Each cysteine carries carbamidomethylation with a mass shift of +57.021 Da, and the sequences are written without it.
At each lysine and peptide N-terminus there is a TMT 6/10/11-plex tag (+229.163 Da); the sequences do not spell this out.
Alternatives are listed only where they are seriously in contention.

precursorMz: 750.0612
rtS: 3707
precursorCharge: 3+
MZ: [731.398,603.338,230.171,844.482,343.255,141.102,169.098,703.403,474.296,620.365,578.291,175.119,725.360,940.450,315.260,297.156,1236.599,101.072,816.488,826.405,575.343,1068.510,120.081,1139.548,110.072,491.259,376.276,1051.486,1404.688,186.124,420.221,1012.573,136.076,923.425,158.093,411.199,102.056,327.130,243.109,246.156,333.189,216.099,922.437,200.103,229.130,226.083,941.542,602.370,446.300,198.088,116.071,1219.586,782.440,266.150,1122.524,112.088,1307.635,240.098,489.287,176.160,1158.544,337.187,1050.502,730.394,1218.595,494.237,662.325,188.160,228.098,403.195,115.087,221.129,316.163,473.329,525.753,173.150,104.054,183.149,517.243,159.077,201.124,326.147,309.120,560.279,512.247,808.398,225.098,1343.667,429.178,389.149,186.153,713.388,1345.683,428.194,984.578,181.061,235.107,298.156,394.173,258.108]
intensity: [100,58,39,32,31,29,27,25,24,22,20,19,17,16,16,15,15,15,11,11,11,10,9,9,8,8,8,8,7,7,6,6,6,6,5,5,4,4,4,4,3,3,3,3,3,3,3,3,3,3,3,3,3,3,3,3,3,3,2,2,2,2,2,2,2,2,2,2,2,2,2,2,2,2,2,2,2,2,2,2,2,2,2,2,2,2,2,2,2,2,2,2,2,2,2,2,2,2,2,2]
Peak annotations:
175.12  y1
246.16  y2
333.19  y3
420.22  y4
491.26  y5
578.29  y6
725.36  y7
826.41  y8
940.45  y9
1068.51  y10
1139.55  y11
1236.60  y12
1307.64  y13
1404.69  y14
343.26  b1
474.30  b2
603.34  b3
731.40  b4
844.48  b5
941.54  b6
1012.57  b7
158.09  y1-NH3
229.13  y2-NH3
316.16  y3-NH3
403.20  y4-NH3
560.28  y6-H2O
808.40  y8-H2O
922.44  y9-H2O
923.43  y9-NH3
1050.50  y10-H2O
1051.49  y10-NH3
525.75  y10-H2O++
1122.52  y11-NH3
1218.60  y12-H2O
713.39  b4-H2O
315.26  a1
446.30  a2
575.34  a3
703.40  a4
816.49  a5
984.58  a7
141.10  internal PA-CO
159.08  internal SA
169.10  internal PA
198.09  internal NT-H2O
200.10  internal AQ
216.10  internal NT
235.11  internal FS
240.10  internal EQ-H2O
243.11  internal QN
258.11  internal EQ
266.15  internal PAP
297.16  internal PAQ
337.19  internal PAPA
389.15  internal MEQ
411.20  internal PAQN
512.25  internal PAQNT
101.07  immonium Q
102.06  immonium E
104.05  immonium M
112.09  immonium R-NH3
120.08  immonium F
230.17  tag ion
Interpretation: IMEQIPAPAQNTFSASSAR [almost certain, 99%]
Modified residues: only the fixed ones | Elemental formula: C94[13C]4H159N26[15N]O31S | Calculated monoisotopic mass: 2247.1521 Da | Backbone bonds with an ion: 18 of 18 | Source protein: Protein phosphatase 1 regulatory subunit 12B (Ppp1r12b, Q8BG95) | Organism: Mus musculus | Precursor neutral mass: 2247.162 Da | Order taken from the database: none

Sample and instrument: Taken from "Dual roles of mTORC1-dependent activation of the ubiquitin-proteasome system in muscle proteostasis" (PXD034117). Source species: Mus musculus. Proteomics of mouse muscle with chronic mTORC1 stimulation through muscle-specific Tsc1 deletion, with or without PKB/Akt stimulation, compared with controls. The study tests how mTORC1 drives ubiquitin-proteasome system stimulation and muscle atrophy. Experimental condition: material: skeletal muscle. Digest: trypsin. Recorded on Q Exactive HF.